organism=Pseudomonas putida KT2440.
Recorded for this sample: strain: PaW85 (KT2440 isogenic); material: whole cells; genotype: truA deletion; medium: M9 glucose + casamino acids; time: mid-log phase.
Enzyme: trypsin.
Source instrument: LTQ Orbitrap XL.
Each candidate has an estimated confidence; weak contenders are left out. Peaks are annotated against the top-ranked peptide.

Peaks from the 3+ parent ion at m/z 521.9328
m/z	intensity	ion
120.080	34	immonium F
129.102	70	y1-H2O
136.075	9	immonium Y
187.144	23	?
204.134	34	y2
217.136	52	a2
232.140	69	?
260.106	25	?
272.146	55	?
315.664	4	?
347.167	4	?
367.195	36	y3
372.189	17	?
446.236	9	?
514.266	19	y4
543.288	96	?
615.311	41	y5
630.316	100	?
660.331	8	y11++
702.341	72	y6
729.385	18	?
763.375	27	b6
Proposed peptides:
1. MLKFENVSTFYGK - firm, 99%
Cleavages seen: 7 of 12 | Source protein: High-affinity branched-chain amino acid transport ATP-binding protein (livF-I, Q88NR8) | Neutral mass: 1562.777 Da